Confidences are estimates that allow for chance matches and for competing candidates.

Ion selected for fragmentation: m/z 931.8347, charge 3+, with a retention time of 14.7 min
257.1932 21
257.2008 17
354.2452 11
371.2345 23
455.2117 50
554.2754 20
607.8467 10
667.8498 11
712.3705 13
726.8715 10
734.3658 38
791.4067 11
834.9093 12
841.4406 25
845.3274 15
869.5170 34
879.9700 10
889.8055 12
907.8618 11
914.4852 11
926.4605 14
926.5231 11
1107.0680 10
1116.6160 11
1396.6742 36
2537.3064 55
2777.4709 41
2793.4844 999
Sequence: KKPVEEVPETDGSAIVSGTEAAVKPVR 60%
Fragment annotation: 257.20 b(2); 354.25 b(3); 371.23 y(3); 734.37 b(14)^2; 869.52 y(8); 1396.67 b(13); 2537.31 y(25); 2793.48 precursor

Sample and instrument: Species sampled: Akkermansia muciniphila ATCC BAA-835. The protease here was trypsin. Mass spectrometer used: timsTOF Pro.